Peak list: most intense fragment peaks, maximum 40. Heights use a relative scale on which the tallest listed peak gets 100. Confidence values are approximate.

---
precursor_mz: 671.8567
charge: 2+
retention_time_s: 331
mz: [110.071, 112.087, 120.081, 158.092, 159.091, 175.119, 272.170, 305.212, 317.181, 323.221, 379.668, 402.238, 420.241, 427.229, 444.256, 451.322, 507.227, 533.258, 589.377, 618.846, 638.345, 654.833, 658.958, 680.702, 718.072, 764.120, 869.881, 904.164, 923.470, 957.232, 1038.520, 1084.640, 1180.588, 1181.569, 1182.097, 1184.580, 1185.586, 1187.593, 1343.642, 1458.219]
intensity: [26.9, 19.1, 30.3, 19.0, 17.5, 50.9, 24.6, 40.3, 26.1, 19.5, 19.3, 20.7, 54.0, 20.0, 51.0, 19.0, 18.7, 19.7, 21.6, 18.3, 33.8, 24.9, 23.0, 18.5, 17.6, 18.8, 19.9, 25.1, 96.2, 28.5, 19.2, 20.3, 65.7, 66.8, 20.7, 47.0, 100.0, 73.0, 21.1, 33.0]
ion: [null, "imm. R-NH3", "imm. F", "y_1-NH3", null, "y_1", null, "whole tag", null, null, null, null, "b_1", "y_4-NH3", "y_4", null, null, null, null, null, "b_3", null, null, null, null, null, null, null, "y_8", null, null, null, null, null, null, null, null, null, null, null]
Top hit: [+304.2071]-DAFFNPATR
Match confidence: 0.95
Mass error: -1.0 ppm; Backbone bonds with an ion: 4 of 8; Order taken from the database: A2-F3, F4-N5, P6-T8

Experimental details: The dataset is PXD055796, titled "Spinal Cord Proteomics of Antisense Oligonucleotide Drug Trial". The biological source of the sample is Homo sapiens. Sample details: run type: fraction series; material: spinal cord tissue; extract: high-pH reversed-phase peptide fraction; fraction: 86. Cleaved with trypsin. Instrument: Orbitrap Astral; fragmentation: HCD.